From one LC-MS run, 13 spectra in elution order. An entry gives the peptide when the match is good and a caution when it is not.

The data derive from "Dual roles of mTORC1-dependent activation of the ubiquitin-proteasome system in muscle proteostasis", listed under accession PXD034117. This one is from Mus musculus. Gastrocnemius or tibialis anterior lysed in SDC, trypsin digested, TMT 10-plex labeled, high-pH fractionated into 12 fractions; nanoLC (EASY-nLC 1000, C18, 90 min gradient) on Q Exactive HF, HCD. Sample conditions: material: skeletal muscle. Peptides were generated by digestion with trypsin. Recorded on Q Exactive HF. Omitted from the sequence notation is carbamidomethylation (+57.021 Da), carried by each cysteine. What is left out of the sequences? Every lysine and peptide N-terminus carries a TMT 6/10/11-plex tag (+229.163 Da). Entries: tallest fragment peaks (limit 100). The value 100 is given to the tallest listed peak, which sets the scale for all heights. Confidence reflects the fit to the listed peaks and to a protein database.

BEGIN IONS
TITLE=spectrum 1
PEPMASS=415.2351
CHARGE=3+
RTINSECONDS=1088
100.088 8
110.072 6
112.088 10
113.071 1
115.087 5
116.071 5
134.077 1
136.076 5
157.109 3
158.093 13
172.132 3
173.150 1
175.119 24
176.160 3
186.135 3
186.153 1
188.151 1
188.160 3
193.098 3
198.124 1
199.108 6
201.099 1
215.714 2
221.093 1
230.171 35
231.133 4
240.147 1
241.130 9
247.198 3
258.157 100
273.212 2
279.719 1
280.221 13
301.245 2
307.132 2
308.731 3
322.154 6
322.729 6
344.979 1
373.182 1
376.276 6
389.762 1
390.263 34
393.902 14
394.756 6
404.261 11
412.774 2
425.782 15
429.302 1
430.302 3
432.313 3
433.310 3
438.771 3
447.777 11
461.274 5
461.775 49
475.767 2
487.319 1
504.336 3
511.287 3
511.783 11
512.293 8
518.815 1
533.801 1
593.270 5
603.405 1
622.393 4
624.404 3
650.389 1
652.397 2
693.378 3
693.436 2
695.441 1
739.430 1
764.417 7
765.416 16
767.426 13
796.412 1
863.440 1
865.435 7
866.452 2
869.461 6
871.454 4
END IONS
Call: not identified

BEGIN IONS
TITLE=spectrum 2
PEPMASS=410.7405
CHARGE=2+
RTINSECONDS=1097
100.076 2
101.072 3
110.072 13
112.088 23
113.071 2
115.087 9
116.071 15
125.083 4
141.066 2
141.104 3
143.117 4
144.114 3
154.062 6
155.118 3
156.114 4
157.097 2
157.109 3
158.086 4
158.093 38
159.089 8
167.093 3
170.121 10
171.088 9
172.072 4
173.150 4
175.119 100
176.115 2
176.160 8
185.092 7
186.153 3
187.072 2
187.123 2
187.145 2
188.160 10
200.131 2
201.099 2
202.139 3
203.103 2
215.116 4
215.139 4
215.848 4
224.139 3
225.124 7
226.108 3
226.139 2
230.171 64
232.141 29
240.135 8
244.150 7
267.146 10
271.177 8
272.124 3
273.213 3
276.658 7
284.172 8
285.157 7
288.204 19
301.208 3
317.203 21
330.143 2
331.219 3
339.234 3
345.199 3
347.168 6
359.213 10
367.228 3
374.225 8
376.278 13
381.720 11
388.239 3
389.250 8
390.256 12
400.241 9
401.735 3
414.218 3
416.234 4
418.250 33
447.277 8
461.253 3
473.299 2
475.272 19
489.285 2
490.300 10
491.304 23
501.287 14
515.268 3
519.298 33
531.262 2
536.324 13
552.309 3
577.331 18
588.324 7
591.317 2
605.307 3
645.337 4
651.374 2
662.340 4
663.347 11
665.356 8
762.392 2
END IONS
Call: unassigned

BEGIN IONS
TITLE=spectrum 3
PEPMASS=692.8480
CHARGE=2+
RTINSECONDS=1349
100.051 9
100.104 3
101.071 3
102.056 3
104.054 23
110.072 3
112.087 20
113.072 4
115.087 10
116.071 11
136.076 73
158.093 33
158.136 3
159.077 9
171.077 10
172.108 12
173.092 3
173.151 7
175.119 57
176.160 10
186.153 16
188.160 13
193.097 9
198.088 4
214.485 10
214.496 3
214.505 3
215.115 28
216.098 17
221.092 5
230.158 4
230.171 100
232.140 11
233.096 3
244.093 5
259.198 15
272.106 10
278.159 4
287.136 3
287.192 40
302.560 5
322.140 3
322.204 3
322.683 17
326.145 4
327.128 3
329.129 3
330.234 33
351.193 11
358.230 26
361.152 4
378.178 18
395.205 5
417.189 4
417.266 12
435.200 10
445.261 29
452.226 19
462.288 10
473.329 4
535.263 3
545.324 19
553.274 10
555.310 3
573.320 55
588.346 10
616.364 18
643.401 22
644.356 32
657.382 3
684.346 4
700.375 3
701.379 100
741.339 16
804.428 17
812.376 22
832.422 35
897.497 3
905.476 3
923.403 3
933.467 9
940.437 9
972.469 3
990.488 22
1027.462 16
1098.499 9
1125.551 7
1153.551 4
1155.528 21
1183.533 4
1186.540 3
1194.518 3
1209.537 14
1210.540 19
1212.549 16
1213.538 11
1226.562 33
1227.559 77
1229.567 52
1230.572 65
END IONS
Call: unassigned

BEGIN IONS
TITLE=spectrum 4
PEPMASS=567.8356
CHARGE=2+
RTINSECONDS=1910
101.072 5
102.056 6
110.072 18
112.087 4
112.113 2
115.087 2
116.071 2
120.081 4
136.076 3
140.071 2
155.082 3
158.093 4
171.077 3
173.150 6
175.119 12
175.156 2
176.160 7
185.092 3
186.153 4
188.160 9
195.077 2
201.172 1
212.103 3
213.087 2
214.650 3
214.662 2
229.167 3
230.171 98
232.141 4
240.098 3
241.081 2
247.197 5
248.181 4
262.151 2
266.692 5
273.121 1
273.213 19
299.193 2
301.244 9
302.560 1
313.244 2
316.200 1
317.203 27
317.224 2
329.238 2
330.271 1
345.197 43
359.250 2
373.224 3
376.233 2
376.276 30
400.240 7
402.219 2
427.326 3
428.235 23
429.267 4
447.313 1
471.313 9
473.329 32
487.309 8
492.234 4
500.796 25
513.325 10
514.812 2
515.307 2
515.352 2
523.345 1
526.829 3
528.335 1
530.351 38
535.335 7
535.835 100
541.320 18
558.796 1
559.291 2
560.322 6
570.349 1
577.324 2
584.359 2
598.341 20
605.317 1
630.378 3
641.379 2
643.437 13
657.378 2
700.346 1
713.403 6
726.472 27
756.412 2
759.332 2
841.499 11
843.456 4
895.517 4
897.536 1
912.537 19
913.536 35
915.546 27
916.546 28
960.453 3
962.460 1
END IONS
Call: not identified

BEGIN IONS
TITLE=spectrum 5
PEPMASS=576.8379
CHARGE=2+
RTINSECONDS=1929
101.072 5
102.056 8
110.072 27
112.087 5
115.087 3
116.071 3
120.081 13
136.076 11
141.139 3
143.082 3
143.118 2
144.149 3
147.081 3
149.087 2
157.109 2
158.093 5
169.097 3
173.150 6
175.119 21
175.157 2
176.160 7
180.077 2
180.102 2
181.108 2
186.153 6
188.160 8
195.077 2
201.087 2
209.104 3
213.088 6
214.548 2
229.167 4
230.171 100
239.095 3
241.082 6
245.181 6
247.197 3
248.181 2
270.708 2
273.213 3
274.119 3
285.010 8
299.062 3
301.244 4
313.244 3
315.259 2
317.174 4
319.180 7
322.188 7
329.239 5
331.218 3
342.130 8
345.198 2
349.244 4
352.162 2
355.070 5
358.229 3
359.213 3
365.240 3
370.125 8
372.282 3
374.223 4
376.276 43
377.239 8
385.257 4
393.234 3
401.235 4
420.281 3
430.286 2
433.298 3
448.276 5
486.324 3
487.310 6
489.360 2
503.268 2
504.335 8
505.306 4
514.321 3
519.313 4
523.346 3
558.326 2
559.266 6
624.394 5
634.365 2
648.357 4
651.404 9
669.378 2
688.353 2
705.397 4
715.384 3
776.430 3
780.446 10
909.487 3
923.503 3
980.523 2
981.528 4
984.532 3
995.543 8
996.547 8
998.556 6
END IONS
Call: not identified

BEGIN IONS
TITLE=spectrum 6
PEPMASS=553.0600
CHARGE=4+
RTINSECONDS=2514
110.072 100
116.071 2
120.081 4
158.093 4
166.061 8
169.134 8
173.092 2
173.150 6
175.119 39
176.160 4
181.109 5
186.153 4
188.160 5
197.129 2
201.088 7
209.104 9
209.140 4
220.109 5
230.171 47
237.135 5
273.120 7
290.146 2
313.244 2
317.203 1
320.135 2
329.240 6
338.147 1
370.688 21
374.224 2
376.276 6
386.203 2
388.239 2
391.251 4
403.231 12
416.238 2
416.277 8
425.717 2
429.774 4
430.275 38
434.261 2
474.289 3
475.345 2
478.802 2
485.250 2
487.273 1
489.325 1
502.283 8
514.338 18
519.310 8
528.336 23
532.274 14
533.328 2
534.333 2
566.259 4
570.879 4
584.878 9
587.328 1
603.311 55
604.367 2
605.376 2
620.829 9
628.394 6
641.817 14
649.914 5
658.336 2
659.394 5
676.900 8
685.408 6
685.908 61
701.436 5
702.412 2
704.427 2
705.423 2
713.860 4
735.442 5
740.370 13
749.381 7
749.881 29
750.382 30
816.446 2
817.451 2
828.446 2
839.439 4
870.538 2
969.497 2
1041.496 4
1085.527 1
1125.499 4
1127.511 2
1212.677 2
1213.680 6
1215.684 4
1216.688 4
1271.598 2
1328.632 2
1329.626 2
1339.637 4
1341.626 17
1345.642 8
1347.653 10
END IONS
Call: no peptide assigned

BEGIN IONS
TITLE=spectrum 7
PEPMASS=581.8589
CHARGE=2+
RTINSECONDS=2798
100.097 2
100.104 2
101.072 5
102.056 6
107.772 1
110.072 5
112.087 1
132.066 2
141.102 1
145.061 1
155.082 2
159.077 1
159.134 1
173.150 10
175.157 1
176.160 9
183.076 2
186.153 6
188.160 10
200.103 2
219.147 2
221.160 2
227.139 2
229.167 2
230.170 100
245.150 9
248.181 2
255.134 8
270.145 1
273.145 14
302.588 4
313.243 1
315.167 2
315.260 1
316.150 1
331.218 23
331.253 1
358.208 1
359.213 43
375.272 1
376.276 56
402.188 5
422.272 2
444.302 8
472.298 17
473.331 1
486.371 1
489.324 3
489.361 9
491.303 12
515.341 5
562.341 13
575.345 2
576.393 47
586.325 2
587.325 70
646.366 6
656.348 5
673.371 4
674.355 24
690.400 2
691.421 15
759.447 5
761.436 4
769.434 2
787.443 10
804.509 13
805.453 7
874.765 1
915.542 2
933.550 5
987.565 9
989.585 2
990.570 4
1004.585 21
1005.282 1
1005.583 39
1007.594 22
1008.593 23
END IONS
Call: none found

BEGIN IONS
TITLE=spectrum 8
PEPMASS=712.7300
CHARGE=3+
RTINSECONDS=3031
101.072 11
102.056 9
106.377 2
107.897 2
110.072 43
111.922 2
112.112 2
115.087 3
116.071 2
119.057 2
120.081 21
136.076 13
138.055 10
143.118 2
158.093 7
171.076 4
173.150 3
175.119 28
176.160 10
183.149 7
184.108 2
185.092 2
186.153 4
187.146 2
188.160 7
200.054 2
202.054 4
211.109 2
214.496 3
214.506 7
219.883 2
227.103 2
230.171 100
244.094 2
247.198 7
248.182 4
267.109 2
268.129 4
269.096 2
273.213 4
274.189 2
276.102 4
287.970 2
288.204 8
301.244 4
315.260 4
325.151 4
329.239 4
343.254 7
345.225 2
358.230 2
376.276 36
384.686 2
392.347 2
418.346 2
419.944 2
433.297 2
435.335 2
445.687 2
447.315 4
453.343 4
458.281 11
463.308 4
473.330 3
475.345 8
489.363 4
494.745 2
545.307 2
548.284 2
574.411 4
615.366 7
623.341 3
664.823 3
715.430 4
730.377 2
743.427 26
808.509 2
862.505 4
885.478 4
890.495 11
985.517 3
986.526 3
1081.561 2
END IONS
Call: QSIGQFHEGDAYVVK, 60%; something unlisted, 40%
Assigned peaks:
* 101.072 = imm(Q)
* 102.056 = imm(E)
* 110.072 = imm(H)
* 120.081 = imm(F)
* 136.076 = imm(Y)
* 230.171 = whole tag
* 244.094 = internal GDA
* 358.230 = b_1
* 376.276 = y_1
* 475.345 = y_2
* 574.411 = y_3
* 615.366 = b_4
* 664.823 = b_10(2+)
* 715.430 = a_5
* 743.427 = b_5
* 808.509 = y_5
* 862.505 = a_6
* 890.495 = b_6

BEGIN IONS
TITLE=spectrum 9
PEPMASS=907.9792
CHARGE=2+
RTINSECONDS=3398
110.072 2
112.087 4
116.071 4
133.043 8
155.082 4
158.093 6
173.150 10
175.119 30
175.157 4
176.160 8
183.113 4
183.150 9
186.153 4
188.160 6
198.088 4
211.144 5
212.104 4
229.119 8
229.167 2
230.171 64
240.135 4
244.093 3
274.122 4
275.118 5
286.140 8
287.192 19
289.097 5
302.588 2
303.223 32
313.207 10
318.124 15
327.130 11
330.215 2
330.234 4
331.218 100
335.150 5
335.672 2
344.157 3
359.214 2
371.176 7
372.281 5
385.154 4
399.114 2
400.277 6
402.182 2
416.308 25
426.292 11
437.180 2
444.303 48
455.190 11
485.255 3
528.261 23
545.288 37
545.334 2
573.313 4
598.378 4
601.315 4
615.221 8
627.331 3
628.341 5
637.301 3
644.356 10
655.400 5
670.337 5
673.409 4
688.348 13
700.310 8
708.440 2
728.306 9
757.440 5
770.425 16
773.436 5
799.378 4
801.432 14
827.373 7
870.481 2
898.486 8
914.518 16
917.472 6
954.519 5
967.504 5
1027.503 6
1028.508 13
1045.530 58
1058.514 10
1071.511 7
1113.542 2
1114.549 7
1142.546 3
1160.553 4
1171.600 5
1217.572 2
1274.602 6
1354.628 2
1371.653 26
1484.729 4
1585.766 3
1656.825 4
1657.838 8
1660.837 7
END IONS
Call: no peptide assigned

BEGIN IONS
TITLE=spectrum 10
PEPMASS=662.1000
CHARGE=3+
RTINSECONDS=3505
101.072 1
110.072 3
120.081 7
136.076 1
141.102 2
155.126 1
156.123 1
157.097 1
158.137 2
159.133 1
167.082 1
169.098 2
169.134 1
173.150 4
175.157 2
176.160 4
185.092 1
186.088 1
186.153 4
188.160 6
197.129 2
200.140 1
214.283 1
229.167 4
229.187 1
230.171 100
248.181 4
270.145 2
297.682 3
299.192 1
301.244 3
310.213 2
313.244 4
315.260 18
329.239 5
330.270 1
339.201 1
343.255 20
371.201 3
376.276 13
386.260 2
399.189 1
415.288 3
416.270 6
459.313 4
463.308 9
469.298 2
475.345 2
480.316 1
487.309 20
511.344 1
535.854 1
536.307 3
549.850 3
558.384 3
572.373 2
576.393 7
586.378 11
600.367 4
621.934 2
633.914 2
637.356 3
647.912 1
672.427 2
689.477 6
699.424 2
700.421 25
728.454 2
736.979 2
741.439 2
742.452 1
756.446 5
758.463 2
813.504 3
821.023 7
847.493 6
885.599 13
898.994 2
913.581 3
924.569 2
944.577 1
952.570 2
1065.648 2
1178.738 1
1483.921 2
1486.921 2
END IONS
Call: unassigned

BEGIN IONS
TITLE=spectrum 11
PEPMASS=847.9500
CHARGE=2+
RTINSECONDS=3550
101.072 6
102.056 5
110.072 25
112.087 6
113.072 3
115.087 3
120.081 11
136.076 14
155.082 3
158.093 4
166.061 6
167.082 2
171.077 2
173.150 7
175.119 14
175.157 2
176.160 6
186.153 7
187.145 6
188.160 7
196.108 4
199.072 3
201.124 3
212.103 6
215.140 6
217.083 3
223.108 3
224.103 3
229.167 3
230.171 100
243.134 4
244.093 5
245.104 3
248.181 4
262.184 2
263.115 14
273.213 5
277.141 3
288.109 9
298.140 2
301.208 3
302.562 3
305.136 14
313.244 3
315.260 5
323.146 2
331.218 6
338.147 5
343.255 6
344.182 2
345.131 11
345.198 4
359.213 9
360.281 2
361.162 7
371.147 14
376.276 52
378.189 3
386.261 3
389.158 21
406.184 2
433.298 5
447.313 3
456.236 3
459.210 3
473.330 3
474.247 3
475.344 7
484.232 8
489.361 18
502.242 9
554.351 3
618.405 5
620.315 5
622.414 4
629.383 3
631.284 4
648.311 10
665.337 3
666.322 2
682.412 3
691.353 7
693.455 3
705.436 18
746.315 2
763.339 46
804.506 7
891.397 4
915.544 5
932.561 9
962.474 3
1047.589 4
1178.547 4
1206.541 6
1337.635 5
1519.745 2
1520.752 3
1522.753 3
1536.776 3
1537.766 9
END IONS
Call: none found

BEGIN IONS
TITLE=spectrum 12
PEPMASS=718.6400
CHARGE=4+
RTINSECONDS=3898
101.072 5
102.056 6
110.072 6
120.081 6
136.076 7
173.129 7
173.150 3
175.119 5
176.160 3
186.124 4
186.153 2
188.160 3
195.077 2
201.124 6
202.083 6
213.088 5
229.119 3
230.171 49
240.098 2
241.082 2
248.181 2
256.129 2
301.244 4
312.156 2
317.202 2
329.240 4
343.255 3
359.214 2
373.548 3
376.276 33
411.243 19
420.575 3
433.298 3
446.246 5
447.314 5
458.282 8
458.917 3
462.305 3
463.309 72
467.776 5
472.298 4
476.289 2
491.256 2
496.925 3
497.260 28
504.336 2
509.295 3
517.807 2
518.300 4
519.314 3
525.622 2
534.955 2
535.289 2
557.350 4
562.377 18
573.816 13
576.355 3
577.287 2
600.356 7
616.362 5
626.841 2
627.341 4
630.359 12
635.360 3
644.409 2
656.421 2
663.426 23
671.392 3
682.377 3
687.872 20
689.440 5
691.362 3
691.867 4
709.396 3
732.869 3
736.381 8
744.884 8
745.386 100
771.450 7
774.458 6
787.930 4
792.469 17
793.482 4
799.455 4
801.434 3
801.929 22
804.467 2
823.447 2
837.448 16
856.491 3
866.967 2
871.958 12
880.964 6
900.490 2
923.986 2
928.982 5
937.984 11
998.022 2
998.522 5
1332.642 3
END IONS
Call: not identified

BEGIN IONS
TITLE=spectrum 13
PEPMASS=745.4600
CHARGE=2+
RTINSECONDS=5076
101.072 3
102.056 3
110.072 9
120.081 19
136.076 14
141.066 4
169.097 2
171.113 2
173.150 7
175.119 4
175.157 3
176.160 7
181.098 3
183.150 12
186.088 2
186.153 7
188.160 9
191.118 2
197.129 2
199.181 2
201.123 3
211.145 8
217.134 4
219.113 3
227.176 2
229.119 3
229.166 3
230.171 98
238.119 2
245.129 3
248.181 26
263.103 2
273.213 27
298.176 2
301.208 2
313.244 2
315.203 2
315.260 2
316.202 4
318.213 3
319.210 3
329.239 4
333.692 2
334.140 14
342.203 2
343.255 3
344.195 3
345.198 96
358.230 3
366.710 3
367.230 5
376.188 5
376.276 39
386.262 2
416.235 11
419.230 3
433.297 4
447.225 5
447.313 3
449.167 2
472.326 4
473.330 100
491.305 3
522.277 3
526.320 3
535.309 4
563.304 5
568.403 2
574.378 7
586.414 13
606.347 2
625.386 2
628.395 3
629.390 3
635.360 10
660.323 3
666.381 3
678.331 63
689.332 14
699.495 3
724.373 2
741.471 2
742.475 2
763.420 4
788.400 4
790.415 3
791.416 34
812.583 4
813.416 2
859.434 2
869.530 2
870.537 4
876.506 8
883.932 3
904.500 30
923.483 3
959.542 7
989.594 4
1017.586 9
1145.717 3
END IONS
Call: no reliable match